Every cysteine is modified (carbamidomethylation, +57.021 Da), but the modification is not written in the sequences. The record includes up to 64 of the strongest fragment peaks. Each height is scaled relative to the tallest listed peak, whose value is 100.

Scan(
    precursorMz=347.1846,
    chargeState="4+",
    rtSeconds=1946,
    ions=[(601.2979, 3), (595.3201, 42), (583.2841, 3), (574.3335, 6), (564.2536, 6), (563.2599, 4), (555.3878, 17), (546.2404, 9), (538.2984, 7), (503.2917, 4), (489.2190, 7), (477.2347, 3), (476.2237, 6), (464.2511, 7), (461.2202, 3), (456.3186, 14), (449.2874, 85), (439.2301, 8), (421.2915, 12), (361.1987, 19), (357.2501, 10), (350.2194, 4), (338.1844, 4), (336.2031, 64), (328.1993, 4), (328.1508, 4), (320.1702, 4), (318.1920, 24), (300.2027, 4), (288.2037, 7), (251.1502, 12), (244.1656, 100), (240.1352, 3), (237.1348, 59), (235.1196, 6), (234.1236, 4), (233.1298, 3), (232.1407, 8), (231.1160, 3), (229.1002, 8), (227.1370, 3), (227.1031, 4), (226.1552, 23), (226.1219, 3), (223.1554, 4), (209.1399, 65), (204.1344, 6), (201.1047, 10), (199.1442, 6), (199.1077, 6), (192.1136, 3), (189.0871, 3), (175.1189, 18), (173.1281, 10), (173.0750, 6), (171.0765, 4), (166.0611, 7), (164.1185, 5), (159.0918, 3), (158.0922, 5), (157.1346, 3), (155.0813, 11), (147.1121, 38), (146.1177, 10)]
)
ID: SLHPETFANNKK (confidence 90%)
PTMs: none
Elemental formula: C61H96N18O19
Precursor error: -0.4 ppm
Explained intensity: 10%
Backbone bonds with an ion: 5 of 11
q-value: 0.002
Protein: Uncharacterized protein (A0A8R2LV52)
Protein positions: 155-166
Species: Bombyx mori
Precursor neutral mass: 1384.709 Da
Order taken from the database: S1-H3, P4-T6, N9-K11
Fragment matches: 147.1121: y1, 173.1281: a2, 192.1136: y5^3, 320.1702: b3-18, 338.1844: b3, 361.1987: y6^2, 503.2917: y4, 574.3335: y5

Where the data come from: The sample comes from Bombyx mori. Sample conditions: material: whole animal; time: egg, freshly laid (white); stage: egg. The proteins were cleaved with trypsin. Setup: Orbitrap Exploris 480, HCD.